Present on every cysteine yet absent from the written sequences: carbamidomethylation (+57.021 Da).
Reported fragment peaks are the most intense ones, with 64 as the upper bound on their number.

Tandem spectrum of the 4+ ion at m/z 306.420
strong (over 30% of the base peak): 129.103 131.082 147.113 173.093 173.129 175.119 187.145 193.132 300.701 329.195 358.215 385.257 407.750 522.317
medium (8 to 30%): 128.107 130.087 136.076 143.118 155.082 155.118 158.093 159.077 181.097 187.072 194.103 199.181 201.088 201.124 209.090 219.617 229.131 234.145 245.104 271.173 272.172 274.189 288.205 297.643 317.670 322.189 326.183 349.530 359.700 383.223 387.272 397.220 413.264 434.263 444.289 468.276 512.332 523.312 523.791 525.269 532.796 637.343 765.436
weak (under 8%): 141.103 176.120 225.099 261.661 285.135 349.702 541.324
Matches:
- SAEGLKDHPLR (confidence 0.99)
Mods: none; Chemical formula: C52H87N17O17; Theoretical neutral mass: 1221.6466 Da; Matched intensity: 30%; Stretches of unproven order: S1-A2, G4-L5
Interpreted peaks:
131.082: a2
158.093: y1-NH3
159.077: b2
175.119: y1
193.132: y3²⁺
261.661: y4²⁺
288.205: y2
383.223: y6²⁺
385.257: y3
468.276: y8²⁺
522.317: y4
523.791: y9-H2O²⁺
532.796: y9²⁺
637.343: y5
765.436: y6

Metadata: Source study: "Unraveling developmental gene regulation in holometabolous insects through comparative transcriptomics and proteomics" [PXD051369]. Sample organism: Bombyx mori. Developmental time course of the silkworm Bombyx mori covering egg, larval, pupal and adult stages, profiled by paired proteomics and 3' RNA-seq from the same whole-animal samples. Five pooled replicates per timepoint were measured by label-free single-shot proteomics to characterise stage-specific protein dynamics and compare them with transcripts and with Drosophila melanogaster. Recorded for this sample: material: whole animal; time: pupa, day 3 post-pupation; stage: pupa. Proteins were subjected to digestion with trypsin. These are HCD spectra acquired on Orbitrap Exploris 480.